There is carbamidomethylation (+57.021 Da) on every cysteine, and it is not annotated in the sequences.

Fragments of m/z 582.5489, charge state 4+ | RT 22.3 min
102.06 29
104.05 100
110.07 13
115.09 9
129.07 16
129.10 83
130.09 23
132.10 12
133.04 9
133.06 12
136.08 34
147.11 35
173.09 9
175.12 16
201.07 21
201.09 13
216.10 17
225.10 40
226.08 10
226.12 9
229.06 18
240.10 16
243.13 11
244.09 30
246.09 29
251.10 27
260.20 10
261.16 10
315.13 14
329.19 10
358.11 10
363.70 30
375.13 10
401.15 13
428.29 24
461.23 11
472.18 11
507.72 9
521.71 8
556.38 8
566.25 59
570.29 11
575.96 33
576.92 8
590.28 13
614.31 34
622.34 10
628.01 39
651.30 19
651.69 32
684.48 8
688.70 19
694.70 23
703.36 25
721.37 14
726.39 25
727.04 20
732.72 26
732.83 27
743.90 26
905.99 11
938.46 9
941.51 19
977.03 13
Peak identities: 147.11: y1 +K, 260.20: y2 +L, 428.29: y4 +PA, 556.38: y5 +K, 684.48: y6 +K, 905.99: y15 2+, 941.51: y16 2+ +A, 628.01: y16 3+, 977.03: y17 2+ +A, 651.69: y17 3+, 694.70: y18 3+ +E, 732.72: y19 3+ +N, 246.09: b2 +MN, 375.13: b3 +E, 129.10: y1-H2O, 130.09: y1-NH3, 229.06: b2-NH3, 358.11: b3-NH3, 315.13: internal-NEA, 102.06: imm(E), 104.05: imm(M)
Ranking:
#1 MNEAAEEDRQLNNQKKPALK [99%]
Mods: none; Elemental formula: C96H163N31O34S; Neutral mass: 2326.166 Da; Stretches of unproven order: E6-Q14, P17-A18

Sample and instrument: Sample organism: Homo sapiens. Recorded for this sample: method: strong cation exchange fractionation; extract: strong cation exchange peptide fraction; fraction: SCX fraction 5. Protease: trypsin. Fragmentation was carried out by HCD.